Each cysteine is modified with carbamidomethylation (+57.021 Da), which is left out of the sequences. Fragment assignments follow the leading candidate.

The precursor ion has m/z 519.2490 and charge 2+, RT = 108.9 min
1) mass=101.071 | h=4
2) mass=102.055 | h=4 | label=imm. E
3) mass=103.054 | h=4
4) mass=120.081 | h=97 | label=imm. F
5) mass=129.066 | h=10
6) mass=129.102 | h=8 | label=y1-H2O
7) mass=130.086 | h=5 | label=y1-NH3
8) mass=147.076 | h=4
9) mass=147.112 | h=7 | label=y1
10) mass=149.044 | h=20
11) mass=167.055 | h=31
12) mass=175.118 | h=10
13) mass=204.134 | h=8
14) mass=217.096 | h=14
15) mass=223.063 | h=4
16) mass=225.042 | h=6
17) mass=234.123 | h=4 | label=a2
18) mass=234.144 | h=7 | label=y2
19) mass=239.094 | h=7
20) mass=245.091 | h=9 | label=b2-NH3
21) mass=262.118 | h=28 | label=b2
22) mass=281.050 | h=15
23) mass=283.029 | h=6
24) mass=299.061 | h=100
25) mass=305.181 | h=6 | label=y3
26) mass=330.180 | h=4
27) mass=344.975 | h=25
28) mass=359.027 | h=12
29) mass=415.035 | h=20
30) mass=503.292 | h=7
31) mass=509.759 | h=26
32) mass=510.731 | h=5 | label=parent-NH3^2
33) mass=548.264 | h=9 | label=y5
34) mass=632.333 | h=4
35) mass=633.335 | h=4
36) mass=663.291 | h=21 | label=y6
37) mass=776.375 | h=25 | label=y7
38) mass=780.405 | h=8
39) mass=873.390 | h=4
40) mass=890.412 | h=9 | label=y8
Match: FNIDNEASK
How sure: 99%
Elemental formula: C44H68N12O17 | Calculated mass: 1036.4825 Da | Share of listed intensity explained: 41% | Cleavages seen: 7 of 8 | Source protein: Vitellogenin domain-containing protein (Bm14109, A0A4E9FEZ1) | Order taken from the database: N5-E6

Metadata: Organism of origin: Brugia malayi. Sample conditions: material: whole worms; time: adult male; treatment: PNGase F deglycosylation in 18O water; extract: total tryptic peptides (no enrichment). Digestion of the proteins employed trypsin. Spectra from Q Exactive.